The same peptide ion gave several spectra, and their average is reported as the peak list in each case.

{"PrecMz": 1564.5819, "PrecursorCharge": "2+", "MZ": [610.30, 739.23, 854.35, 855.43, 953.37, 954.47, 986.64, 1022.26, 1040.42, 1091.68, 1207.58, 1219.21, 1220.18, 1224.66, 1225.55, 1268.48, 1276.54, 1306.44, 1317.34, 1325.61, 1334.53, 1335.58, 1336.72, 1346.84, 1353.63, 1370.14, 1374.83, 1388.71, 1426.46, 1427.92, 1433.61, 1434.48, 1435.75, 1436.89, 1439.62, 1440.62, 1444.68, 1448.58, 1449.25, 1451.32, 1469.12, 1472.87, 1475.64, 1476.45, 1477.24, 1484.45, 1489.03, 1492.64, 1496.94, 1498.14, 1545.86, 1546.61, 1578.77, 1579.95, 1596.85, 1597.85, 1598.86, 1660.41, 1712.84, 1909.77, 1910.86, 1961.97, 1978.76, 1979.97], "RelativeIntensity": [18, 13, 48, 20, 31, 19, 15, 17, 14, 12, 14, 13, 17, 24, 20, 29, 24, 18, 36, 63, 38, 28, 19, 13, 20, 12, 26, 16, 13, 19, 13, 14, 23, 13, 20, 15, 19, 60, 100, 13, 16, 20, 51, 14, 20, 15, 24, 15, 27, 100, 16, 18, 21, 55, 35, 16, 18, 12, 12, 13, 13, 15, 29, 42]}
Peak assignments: 986.64 -> y8, 1224.66 -> y10 +TH, 1353.63 -> y11 +E, 1712.84 -> y14 +DEN[Deamidated], 1317.34 -> y21(2+), 610.30 -> b5, 739.23 -> b6 +E, 854.35 -> b7 +D, 953.37 -> b8 +V, 1660.41 -> b13, 1207.58 -> y10-NH3, 1268.48 -> y21-H3PO4(2+), 1022.26 -> b9-H3PO4, 1433.61 -> b12-H3PO4, 855.43 -> b7 iso1, 954.47 -> b8 iso1, 1225.55 -> y10 iso1, 1434.48 -> b12-H3PO4 iso1
Best hit: [Dimethyl]-VHDDDEDVS[Phospho]S[Phospho]EDEN[Deamidated]ETHNSNAVYYK[Dimethyl] [95%]
Elemental formula: C123H180N32O60P2; Calculated monoisotopic mass: 3127.1493 Da; Explained intensity: 24%; Protein: Nitrate reductase [NADH] 2 (NIA2, P11035); Organism: Arabidopsis thaliana; Stretches of unproven order: V1-D4, S9-E11, D12-E13, T16-H17, N18-K25

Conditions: Sample source (organism): Arabidopsis thaliana. The experiment used CID for fragmentation. Fragment masses are of low resolution, good to about 0.5 m/z.